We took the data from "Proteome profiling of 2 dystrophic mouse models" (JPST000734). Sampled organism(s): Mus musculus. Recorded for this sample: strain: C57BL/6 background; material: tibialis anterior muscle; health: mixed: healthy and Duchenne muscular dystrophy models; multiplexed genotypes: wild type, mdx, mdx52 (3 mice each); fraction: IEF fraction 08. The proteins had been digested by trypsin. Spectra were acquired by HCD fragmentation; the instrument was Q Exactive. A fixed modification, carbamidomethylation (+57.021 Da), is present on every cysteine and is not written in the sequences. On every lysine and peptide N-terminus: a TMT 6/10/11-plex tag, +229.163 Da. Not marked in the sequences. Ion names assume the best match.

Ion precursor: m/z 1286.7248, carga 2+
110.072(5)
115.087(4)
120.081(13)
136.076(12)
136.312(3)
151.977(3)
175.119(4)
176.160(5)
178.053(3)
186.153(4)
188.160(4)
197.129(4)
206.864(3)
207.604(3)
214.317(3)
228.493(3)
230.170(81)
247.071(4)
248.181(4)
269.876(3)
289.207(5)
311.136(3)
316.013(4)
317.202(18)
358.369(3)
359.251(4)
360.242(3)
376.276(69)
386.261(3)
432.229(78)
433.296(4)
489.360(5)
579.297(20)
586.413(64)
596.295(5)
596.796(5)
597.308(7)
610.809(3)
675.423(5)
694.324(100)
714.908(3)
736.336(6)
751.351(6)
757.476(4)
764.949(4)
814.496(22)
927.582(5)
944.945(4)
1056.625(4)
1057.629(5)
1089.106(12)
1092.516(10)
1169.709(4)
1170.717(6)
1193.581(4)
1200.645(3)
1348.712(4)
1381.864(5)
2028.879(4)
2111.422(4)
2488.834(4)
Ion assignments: 120.081 -> imm F, 230.170 -> cleaved tag, 289.207 -> a1, 317.202 -> b1, 359.251 -> y1-NH3, 376.276 -> y1, 432.229 -> b2, 489.360 -> y2, 579.297 -> b3, 586.413 -> y3, 694.324 -> b4, 751.351 -> b5, 757.476 -> y5, 814.496 -> y6, 927.582 -> y7, 1056.625 -> y8, 1057.629 -> y8 isotope, 1092.516 -> b8, 1169.709 -> y9, 1381.864 -> y11
Peptide call: SDFN[Deamidated]GLNNVLVIELGGNPLK (99%)
Mods: deamidation on N4
Elemental formula: C110[13C]8H192N26[15N]2O35
Theoretical neutral mass: 2571.4314 Da
Precursor error: +1.4 ppm
Bonds covered: 15 of 19
Protein: Decorin (Dcn, P28654)
Residues: 163-182
Organism: Mus musculus
Order not shown by the fragments: L6-N8, L10-V11, G16-N17